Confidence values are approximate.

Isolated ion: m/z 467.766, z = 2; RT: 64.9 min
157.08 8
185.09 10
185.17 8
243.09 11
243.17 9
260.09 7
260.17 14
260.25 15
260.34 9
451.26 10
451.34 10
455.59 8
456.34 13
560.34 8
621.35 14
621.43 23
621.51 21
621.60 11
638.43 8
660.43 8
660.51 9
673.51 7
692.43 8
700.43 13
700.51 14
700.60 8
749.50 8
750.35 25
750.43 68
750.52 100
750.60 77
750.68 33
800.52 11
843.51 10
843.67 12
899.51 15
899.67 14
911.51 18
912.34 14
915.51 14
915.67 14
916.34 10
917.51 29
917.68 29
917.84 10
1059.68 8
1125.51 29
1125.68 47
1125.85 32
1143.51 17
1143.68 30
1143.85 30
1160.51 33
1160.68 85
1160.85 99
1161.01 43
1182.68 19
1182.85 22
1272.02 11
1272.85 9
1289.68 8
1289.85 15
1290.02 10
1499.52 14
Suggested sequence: AIEFVIDK (confidence 0.60)
Measured neutral mass: 933.517 Da
Identified fragments: 157.08 a(2), 185.09 b(2), 456.34 y(4)-H2O, 560.34 b(5), 621.43 y(5), 673.51 b(6), 750.52 y(6)

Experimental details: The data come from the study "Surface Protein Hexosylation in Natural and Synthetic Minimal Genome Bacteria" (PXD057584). The study's record names Mycoplasmoides genitalium G37 and Mycoplasma mycoides subsp. capri str. GM12. Sample conditions: strain: JCVI-Syn3A; material: membrane-enriched cell fraction; genotype: synthetic minimal genome; medium: SP4 medium with 3 mg/mL maltose; time: stationary phase; extract: trypsin/Lys-C digest, C18 cleanup. The proteins underwent trypsin digestion. The mass spectrometer used for acquisition was LTQ Orbitrap Velos Pro. Fragment m/z values are accurate only to about 0.5.